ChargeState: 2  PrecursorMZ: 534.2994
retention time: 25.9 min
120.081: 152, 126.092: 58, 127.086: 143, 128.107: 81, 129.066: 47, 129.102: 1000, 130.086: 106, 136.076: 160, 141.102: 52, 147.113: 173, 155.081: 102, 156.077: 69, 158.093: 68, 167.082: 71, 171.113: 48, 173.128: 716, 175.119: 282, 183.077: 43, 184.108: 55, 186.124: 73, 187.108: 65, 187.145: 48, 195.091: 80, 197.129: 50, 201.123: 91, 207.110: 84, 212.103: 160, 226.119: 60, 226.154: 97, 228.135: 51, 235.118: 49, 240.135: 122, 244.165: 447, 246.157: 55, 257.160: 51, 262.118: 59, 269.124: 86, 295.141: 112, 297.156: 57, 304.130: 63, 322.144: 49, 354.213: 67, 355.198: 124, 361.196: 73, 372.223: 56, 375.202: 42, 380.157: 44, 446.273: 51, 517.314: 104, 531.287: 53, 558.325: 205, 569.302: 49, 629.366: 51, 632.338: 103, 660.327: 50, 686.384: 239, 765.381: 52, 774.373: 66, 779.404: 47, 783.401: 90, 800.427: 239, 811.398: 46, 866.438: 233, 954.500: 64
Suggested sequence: IGPNGASVQPK
ID confidence: 90%
PTMs: none; Chemical formula: C46H78N14O15; Error: +6.7 ppm; Cleavages seen: 9 of 10; Measured neutral mass: 1066.584 Da; Termini: one end was not made by the enzyme
Annotation: y1 147.11; y2 244.17; y3 372.22; y5 558.33; y6 629.37; y7 686.38; y8 800.43; y10 954.50; b2 171.11; y1-H2O 129.10; y1-NH3 130.09; y2-H2O 226.15; y3-H2O 354.21; y3-NH3 355.20; y8-NH3 783.40; int(GPN) 269.12

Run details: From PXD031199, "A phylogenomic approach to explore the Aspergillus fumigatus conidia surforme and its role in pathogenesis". Sample conditions: material: conidial surface peptides (trypsin shaving); medium: potato dextrose agar. The proteins underwent trypsin digestion. The data come from Q Exactive HF.